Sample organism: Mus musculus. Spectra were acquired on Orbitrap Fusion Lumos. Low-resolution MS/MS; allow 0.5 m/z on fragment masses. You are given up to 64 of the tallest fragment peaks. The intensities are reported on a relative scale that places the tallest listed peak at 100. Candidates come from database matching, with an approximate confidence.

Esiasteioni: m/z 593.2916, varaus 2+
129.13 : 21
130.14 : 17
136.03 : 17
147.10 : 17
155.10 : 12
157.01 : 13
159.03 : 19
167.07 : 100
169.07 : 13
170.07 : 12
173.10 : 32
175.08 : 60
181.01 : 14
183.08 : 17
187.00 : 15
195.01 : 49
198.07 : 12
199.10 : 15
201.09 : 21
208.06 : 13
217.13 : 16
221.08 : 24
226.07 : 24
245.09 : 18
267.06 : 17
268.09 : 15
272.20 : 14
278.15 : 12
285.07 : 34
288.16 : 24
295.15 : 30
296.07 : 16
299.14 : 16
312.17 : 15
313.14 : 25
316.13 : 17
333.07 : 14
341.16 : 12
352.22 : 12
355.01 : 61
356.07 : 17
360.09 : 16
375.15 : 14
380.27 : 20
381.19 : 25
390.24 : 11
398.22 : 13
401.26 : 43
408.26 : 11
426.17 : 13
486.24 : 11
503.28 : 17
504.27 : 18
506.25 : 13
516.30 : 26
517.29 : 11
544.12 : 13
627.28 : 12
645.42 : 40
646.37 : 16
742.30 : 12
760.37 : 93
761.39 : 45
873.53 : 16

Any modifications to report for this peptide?
Yes, the peptide has ammonia loss on the N-terminus.

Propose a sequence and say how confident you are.
[Ammonia-loss]-QNSLDEDLIR - confident

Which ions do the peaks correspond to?
760.37 -> y6; 175.08 -> y1; 761.39 -> y6 iso1; 401.26 -> y3; 645.42 -> y5; 285.07 -> a3; 295.15 -> b3-H2O; 516.30 -> y4; 313.14 -> b3; 288.16 -> y2; 226.07 -> b2; 646.37 -> y5 iso1; 873.53 -> y7; 208.06 -> b2-H2O; 398.22 -> a4; 426.17 -> b4; 198.07 -> a2; 517.29 -> y4 iso1; 408.26 -> b4-H2O

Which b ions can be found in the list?
b2, b3 and b4.

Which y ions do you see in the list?
y1, y2, y3, y4, y5, y6 and y7.

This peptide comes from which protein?
Ubiquitin-like modifier-activating enzyme 1 (Uba1, Q02053), residues 375 to 384.

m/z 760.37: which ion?
Ion: y6. m/z: 760.37. Corresponds to the last 6 residues (DEDLIR), charge 1+.